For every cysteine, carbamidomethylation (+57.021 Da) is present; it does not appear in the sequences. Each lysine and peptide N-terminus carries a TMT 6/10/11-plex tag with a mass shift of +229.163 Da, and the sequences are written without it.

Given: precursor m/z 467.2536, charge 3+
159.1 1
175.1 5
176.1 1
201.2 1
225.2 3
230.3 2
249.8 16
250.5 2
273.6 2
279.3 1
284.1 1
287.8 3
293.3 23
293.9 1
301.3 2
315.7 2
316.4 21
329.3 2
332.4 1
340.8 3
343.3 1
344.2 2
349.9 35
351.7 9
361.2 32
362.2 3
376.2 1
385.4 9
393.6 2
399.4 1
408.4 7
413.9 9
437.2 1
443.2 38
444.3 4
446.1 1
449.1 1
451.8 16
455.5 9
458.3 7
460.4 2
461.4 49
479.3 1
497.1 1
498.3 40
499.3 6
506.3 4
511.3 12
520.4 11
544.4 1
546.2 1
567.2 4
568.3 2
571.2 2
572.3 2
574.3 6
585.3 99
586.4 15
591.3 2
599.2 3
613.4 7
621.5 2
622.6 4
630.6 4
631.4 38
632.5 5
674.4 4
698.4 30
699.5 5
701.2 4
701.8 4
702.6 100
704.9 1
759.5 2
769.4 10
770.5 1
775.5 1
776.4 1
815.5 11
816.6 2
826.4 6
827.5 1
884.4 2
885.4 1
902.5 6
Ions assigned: 175.1 y_1 +R; 361.2 y_2 +W; 498.3 y_3 +H; 249.8 y_3^2; 585.3 y_4 +S; 293.3 y_4^2; 698.4 y_5 +L; 349.9 y_5^2; 769.4 y_6 +A; 385.4 y_6^2; 826.4 y_7 +G; 413.9 y_7^2; 329.3 b_1 +V; 443.2 b_2 +N; 574.3 b_3 +M; 631.4 b_4 +G; 316.4 b_4^2; 351.7 b_5^2 +A; 815.5 b_6 +L; 408.4 b_6^2; 902.5 b_7 +S; 451.8 b_7^2; 520.4 b_8^2 +H; 567.2 y_4-H2O; 511.3 b_8-H2O^2; 461.4 prec-H2O^3; 362.2 y_2 isotope; 444.3 b_2 isotope; 499.3 y_3 isotope; 586.4 y_4 isotope; 632.5 b_4 isotope; 699.5 y_5 isotope; 770.5 y_6 isotope; 816.6 b_6 isotope; 827.5 y_7 isotope
Proposed peptide: VNMGALSHWR
Chance of being right: 99%
Alternative assignments: nothing close
Modified residues: only the fixed ones
Theoretical neutral mass: 1398.7393 Da
Explained intensity: 73%
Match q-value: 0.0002
Source protein: Ubiquitin-conjugating enzyme (PAPYR_10118, A0ABQ8UAI9)
Taxon: Paratrimastix pyriformis
Measured neutral mass: 1398.739 Da

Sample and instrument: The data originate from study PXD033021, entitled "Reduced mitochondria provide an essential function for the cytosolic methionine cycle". Sample origin: Paratrimastix pyriformis. The peptides come from proteins digested with trypsin. Note that the data were acquired on Orbitrap Fusion with CID fragmentation. Fragment tolerance: 0.5 m/z.